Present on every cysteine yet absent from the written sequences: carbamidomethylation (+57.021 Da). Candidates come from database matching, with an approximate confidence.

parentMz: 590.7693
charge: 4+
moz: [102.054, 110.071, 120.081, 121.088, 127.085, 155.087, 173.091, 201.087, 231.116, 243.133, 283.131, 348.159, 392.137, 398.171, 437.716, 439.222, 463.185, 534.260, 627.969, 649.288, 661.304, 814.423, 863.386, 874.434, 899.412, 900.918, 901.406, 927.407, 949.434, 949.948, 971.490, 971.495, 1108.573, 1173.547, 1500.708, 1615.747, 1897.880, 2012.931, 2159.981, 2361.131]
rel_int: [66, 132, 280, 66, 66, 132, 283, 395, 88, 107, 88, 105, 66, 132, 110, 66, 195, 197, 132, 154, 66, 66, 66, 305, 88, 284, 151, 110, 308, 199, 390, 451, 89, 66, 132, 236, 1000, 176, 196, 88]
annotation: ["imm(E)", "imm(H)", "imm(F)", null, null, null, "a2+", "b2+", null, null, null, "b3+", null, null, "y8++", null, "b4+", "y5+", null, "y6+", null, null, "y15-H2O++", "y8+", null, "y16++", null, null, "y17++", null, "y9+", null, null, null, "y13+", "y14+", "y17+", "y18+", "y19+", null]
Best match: AEFDPGQDTYQHPPKDSSGQR (prob. 99%)
Mods: none; Share of listed intensity explained: 68%; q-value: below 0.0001; Order not fixed by the main ion series: A1-E2, G6-Q7, T9-H12, P14-K15, S17-R21

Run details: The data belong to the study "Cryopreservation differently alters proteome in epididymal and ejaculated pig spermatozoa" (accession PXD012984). This one is from Sus scrofa domesticus. Sample conditions: material: spermatozoa. Digestion was done with trypsin. The instrument used was TripleTOF 5600.